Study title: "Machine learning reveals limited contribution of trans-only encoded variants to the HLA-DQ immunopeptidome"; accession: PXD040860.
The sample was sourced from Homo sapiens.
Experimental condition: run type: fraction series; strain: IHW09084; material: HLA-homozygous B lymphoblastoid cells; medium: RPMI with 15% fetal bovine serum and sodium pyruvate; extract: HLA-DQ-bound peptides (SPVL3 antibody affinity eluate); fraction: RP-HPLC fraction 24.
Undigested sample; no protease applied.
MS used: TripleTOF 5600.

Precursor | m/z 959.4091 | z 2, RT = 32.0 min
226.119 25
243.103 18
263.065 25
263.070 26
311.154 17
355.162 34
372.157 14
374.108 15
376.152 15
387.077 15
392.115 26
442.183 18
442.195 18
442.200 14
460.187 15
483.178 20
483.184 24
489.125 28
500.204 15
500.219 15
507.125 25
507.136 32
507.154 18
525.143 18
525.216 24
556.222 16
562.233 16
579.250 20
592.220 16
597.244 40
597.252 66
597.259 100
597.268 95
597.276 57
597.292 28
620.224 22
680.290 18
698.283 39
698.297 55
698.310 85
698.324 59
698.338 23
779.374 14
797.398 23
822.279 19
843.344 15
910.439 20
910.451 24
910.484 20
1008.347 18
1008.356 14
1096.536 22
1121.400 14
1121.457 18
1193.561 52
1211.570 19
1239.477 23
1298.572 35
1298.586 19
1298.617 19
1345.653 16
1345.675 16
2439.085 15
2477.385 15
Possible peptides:
- DEM(ox)DLSDWLVTPQESH, 99%
PTMs: oxidation on M3
Elemental formula: C81H120N20O32S
Error: -3.2 ppm
Bonds covered: 11 of 15
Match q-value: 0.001
From protein: Nuclear receptor coactivator 4 (NCOA4, Q13772)
Residues: 297-312
Residues the ladder does not order: D1-M3, E14-H16
Identified fragments: {"355.162": "int. PQE", "372.157": "y3+", "374.108": "b3-H2O+", "376.152": "int. M(ox)DL", "392.115": "b3+", "483.184": "y4-NH3+", "489.125": "b4-H2O+", "500.204": "y4+", "507.136": "b4+", "556.222": "b5-CH4SO+", "579.250": "y5-H2O+", "597.259": "y5+", "597.276": "y10-H2O++", "620.224": "b5+", "680.290": "y6-H2O+", "698.310": "y6+", "779.374": "y7-H2O+", "822.279": "b7+", "910.451": "y8+", "1008.356": "b8+", "1096.536": "y9+", "1121.457": "b9+", "1193.561": "y10-H2O+", "1211.570": "y10+", "1298.586": "y11+"}